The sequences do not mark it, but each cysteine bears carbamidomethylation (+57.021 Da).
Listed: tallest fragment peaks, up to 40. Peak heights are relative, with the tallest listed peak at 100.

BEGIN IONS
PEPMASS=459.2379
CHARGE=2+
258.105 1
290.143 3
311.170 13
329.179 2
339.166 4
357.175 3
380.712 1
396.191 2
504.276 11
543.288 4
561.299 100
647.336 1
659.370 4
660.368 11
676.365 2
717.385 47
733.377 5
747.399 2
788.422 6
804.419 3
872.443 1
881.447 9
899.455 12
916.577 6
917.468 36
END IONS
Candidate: EAGVGK[hydroxyisobutyryl]DR - fairly high, 90%
Molecular formula: C37H64N12O15
Theoretical neutral mass: 916.4614 Da
Intensity explained: 80%
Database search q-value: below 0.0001
Source protein: Transaldolase (Taldo1, Q93092)
Residues: 131-138
Organism: Mus musculus
Measured neutral mass: 916.461 Da
Stretches of unproven order: D7-R8
Fragment matches: 290.143 -> y2 | 504.276 -> y3 | 561.299 -> y4 | 660.368 -> y5 | 717.385 -> y6 | 788.422 -> y7 | 258.105 -> b3 | 357.175 -> b4 | 543.288 -> y4-H2O | 339.166 -> b4-H2O | 396.191 -> b5-H2O | 329.179 -> a4 | 917.468 -> prec

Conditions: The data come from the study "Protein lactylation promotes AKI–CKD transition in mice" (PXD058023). The sample was taken from Mus musculus. Sample conditions: material: kidney. The digestion used trypsin. The experiment used timsTOF Pro as its mass spectrometer. Note that fragments of known charge are reported as if singly charged.